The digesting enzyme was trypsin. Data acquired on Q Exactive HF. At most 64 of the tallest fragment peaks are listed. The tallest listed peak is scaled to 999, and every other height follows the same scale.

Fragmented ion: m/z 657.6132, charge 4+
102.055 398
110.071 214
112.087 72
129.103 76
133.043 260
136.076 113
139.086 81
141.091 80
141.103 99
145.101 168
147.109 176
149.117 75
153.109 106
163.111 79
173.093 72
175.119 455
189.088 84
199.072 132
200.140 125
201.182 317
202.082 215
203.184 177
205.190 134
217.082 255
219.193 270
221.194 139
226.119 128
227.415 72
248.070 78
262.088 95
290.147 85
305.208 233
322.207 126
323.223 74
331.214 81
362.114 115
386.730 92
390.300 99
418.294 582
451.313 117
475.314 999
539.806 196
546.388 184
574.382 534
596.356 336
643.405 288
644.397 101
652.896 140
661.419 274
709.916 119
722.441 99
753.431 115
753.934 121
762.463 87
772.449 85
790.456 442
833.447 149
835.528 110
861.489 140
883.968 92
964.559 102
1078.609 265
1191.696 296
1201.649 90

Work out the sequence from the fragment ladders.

With a charge of 4+, the precursor at m/z 657.6132 amounts to 2626.424 Da as a neutral molecule.

From a start of water plus a proton (19.018), the y ions read from the C-terminal end:
y1 175.119: +156.101 = R
y2 290.147: +115.028 = D
y3 722.441: +432.294 = K(+304.21)
y4 835.528: +113.087 = L/I
y5 964.559: +129.031 = E
y6 1078.609: +114.050 = N
y7 1191.696: +113.087 = L/I
Step from the last y ion to MH+: 1435.73 = an unread stretch

b ladder as read from the N-terminus, with a proton (1.007) as the base:
b1 418.294: +417.287 = L/I with the terminal +304.21
b2 475.314: +57.020 = G
b3 574.382: +99.068 = V
b4 661.419: +87.037 = S
b5 790.456: +129.037 = E
b6 861.489: +71.033 = A

Joining the ladders at b 861.489 and y 1191.696: 575.25 = an unread stretch

Sequence with mass gaps: [+304.2054]-LGVSEA<575.25>LNELK[+304.2054]DR. Each L may be isoleucine.

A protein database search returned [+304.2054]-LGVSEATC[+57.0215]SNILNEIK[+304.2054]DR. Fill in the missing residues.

575.25 Da is TC[+57.0215]SNI, whose residues add up to 575.237.
Peptide mass: 2626.421 Da (calculated).

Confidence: 0.99
Peaks accounted for:
m/z 475.314: b2
m/z 418.294: b1
m/z 574.382: b3
m/z 175.119: y1
m/z 790.456: b5
m/z 102.055: imm E
m/z 596.356: y7²⁺
m/z 1191.696: y7
m/z 643.405: b4-H2O
m/z 661.419: b4
m/z 1078.609: y6
m/z 133.043: imm C(cam)
m/z 217.082: SE internal
m/z 202.082: SN internal
m/z 539.806: y6²⁺
m/z 546.388: a3
m/z 833.447: y11²⁺
m/z 652.896: y8²⁺
m/z 861.489: b6
m/z 199.072: SE-H2O internal
m/z 753.934: y10²⁺ 13C
m/z 709.916: y9²⁺
m/z 753.431: y10²⁺
m/z 362.114: C[+57.0215]SN internal
m/z 835.528: y4
m/z 964.559: y5
m/z 390.300: a1
m/z 722.441: y3
m/z 883.968: y12²⁺
m/z 762.463: a5
m/z 772.449: b5-H2O
m/z 290.147: y2
m/z 189.088: SE-CO internal
m/z 248.070: C[+57.0215]S internal
m/z 112.087: imm R-NH3
m/z 173.093: AT internal